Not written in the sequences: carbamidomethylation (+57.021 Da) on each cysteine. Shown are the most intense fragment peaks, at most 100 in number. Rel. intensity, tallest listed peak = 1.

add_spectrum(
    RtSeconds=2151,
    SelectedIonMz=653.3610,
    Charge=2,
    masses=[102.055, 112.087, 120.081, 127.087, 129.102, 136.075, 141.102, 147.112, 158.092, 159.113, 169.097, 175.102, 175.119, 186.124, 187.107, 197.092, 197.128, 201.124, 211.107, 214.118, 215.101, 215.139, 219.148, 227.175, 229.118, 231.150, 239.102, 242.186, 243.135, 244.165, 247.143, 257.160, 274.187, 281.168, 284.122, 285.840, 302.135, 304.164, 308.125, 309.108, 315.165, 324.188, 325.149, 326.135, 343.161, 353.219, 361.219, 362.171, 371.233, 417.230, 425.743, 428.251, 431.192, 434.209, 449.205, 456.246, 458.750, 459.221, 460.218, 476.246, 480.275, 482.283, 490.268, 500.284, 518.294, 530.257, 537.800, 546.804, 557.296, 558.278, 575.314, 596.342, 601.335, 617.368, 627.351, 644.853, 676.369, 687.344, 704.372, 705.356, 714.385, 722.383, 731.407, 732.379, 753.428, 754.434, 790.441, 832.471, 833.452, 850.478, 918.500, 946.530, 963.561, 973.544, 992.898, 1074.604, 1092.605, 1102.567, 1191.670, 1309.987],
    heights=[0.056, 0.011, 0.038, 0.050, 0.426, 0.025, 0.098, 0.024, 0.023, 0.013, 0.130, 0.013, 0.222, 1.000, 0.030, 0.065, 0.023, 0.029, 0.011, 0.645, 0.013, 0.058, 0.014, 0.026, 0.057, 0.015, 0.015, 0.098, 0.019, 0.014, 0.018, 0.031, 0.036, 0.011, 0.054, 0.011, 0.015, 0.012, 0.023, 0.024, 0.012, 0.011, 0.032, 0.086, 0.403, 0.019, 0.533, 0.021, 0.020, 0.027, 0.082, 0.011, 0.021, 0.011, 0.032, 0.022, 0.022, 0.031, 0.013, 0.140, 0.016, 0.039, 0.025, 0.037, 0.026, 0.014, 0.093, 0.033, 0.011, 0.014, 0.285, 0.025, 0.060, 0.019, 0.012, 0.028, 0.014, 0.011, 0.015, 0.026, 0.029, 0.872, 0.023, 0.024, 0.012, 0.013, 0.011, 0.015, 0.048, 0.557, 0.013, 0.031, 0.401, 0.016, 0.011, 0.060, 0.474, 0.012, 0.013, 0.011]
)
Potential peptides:
1. NVELKFVDSVR (confidence 99%)
Mods: none
Elemental formula: C58H96N16O18
Precursor error: -1.1 ppm
Bonds covered: 10 of 10
Observed mass: 1304.707 Da
Order not shown by the fragments: none
Fragment ions: E immonium at 102.055, R-NH3 immonium at 112.087, F immonium at 120.081, y1-NH3 at 158.092, internal SV-CO at 159.113, internal SV-H2O at 169.097, y1 at 175.119, a2 at 186.124, internal SV at 187.107, b2-NH3 at 197.092, internal VE-CO at 201.124, internal VE-H2O at 211.107, b2 at 214.118, internal VD at 215.101, internal EL-CO at 215.139, internal FV-CO at 219.148, internal VE at 229.118, internal LK at 242.186, internal EL at 243.135, internal FV at 247.143, y2-NH3 at 257.160, y2 at 274.187, internal VDS-H2O at 284.122, internal VDS at 302.135, a3 at 315.165, b3-H2O at 325.149, b3-NH3 at 326.135, b3 at 343.161, y3 at 361.219, internal FVD at 362.171, y7-NH3(2+) at 417.230, y7(2+) at 425.743, a4 at 428.251, internal FVDS at 449.205, b4 at 456.246, y4-NH3 at 459.221, y4 at 476.246, y8(2+) at 482.283, internal KFVD at 490.268, internal ELKF at 518.294, y9-H2O(2+) at 537.800, y9(2+) at 546.804, y5 at 575.314, y10(2+) at 596.342, p-NH3(2+) at 644.853, y6-H2O at 704.372, y6-NH3 at 705.356, b6-NH3 at 714.385, y6 at 722.383, b6 at 731.407, y7-H2O at 832.471, y7-NH3 at 833.452, y7 at 850.478, y8-NH3 at 946.530, y8 at 963.561, y9 at 1092.605, y10 at 1191.670

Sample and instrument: Experimental condition: run type: standard. The technique used to fragment the peptides was HCD. The sample consists of synthetic peptides.